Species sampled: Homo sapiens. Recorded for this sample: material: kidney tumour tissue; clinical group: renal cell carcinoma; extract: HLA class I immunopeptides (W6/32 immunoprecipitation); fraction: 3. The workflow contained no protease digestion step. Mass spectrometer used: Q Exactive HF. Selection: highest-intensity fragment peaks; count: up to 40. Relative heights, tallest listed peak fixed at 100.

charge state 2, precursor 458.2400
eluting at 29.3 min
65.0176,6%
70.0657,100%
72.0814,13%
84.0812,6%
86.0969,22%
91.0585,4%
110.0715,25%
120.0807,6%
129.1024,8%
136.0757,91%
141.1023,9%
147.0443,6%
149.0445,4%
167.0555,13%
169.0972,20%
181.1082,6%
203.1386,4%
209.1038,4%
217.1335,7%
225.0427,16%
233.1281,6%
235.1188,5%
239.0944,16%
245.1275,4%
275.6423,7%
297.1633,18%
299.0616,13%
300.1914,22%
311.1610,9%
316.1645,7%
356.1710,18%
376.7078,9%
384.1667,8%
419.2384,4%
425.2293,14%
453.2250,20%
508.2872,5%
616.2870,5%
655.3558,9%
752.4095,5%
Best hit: YPFAHPAI
Probability correct: 99%
Elemental formula: C46H62N10O10 | Calculated mass: 914.4650 Da | Cleavages seen: 5 of 7 | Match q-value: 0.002 | Neutral mass: 914.465 Da | Stretches of unproven order: A4-H5, A7-I8
Annotation:
70.0657 → imm. P
136.0757 → imm. Y
110.0715 → imm. H
300.1914 → y3
86.0969 → imm. L/I
453.2250 → int(PFAH)
169.0972 → int(PA)
356.1710 → int(FAH)
376.7078 → y7^2
141.1023 → int(PA-CO)
655.3558 → y6
217.1335 → int(PF-CO)
316.1645 → int(PFA)
233.1281 → a2
181.1082 → int(AH-CO)
120.0807 → imm. F
752.4095 → y7
616.2870 → b5
235.1188 → int(HP)
508.2872 → y5
209.1038 → int(AH)
203.1386 → y2
419.2384 → y4-H2O
245.1275 → int(PF)